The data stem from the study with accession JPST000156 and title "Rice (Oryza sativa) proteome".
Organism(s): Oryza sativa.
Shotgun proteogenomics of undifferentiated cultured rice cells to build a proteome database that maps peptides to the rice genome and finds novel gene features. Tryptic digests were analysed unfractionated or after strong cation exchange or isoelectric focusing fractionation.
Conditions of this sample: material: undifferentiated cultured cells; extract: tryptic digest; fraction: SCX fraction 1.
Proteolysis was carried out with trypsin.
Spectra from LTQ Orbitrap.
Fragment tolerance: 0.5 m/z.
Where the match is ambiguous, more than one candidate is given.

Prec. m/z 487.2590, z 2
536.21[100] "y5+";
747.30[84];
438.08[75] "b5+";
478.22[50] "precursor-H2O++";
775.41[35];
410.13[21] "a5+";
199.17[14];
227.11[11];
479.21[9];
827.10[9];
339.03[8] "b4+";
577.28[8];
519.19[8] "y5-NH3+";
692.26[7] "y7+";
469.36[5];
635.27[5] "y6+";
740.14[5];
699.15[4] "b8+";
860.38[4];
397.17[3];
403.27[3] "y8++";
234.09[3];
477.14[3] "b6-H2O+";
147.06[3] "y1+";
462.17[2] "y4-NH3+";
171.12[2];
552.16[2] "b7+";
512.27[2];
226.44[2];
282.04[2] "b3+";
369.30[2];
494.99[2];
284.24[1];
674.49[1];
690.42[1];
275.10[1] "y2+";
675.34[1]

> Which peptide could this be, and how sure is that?
1. (-17.03)-QGIGVGGFQK [very strong, 99%]

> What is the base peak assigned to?
The peak at m/z 536.21 is y5+: the last 5 residues (GGFQK), charge 1+.

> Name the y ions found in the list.
y1, y2, y5, y6, y7 and y8.